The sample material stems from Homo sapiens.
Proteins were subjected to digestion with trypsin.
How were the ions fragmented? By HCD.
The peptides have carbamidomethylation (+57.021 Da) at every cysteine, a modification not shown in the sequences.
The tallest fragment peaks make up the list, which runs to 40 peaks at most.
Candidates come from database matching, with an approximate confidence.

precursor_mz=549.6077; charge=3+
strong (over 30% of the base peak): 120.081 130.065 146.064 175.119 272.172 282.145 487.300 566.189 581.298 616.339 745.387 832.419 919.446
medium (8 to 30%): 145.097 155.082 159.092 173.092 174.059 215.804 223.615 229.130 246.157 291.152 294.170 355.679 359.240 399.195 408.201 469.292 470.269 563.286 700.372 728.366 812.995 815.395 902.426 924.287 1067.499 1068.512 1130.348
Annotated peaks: 175.119 -> y1; 246.157 -> y2; 359.240 -> y3; 487.300 -> y4; 616.339 -> y5; 745.387 -> y6; 832.419 -> y7; 919.446 -> y8; 294.170 -> b2; 581.298 -> b4; 291.152 -> b4 2+; 728.366 -> b5; 815.395 -> b6; 408.201 -> b6 2+; 902.426 -> b7; 229.130 -> y2-NH3; 469.292 -> y4-H2O; 470.269 -> y4-NH3; 563.286 -> b4-H2O; 282.145 -> b4-H2O 2+; 355.679 -> b5-H2O 2+; 399.195 -> b6-H2O 2+; 700.372 -> a5; 120.081 -> immonium F; 159.092 -> immonium W
Potential peptides:
#1 RHWTFSSEEQLAR, 99%
Monoisotopic mass: 1645.7961 Da | Precursor error: +3.1 ppm | Bonds covered: 10 of 12 | Protein: Cyclin-H (CCNH, P51946) | Organism: Homo sapiens | Measured neutral mass: 1645.801 Da | Order not shown by the fragments: R1-H2, W3-T4